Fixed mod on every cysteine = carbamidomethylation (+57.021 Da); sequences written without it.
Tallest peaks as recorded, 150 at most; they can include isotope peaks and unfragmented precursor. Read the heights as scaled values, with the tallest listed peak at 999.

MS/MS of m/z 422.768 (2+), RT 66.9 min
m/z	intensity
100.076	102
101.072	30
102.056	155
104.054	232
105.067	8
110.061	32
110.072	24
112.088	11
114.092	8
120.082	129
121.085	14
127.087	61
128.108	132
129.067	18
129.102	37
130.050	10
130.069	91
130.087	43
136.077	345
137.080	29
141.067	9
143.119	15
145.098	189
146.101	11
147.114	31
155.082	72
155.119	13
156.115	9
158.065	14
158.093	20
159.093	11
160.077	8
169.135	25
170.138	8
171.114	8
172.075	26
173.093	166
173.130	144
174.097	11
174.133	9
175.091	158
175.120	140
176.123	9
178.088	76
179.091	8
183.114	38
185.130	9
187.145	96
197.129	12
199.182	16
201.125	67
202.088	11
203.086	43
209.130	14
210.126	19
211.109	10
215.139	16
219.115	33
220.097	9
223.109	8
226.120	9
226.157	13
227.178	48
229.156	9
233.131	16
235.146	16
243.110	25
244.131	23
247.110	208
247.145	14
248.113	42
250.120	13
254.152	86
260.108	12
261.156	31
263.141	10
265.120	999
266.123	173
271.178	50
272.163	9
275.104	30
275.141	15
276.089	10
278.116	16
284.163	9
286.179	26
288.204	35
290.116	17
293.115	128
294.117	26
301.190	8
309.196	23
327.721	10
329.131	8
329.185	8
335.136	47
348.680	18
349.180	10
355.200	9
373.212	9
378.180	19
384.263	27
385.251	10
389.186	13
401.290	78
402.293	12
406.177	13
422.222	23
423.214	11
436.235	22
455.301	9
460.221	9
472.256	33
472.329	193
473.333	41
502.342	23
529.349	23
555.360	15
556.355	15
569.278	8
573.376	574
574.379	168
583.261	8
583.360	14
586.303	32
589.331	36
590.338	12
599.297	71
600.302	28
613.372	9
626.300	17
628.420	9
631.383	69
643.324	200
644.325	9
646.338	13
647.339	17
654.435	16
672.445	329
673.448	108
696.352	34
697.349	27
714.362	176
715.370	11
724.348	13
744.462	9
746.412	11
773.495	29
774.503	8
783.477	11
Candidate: ATVTALLR
Reliability: 0.99
Mods: none | Calculated monoisotopic mass: 843.5178 Da | Share of listed intensity explained: 31% | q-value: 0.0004 | Measured neutral mass: 843.521 Da | Residues the ladder does not order: none
Interpreted peaks: 112.088 = imm(R-NH3) | 145.098 = a2 | 146.101 = a2 isotope | 155.082 = b2-H2O | 158.093 = y1-NH3 | 173.093 = b2 | 174.097 = b2 isotope | 175.120 = y1 | 176.123 = y1 isotope | 254.152 = b3-H2O | 271.178 = y2-NH3 | 272.163 = b3 | 286.179 = int. TAL | 288.204 = y2 | 327.721 = y6-H2O^2+ | 355.200 = b4-H2O | 373.212 = b4 | 384.263 = y3-NH3 | 401.290 = y3 | 402.293 = y3 isotope | 455.301 = y4-NH3 | 472.329 = y4 | 473.333 = y4 isotope | 555.360 = y5-H2O | 556.355 = y5-NH3 | 573.376 = y5 | 574.379 = y5 isotope | 654.435 = y6-H2O | 672.445 = y6 | 673.448 = y6 isotope | 773.495 = y7 | 774.503 = y7 isotope

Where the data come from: The sample was prepared from Bombyx mori. Recorded for this sample: material: whole animal; time: egg, freshly laid (white); stage: egg. Protein digestion was performed with trypsin. Which instrument and fragmentation? Orbitrap Exploris 480 and HCD.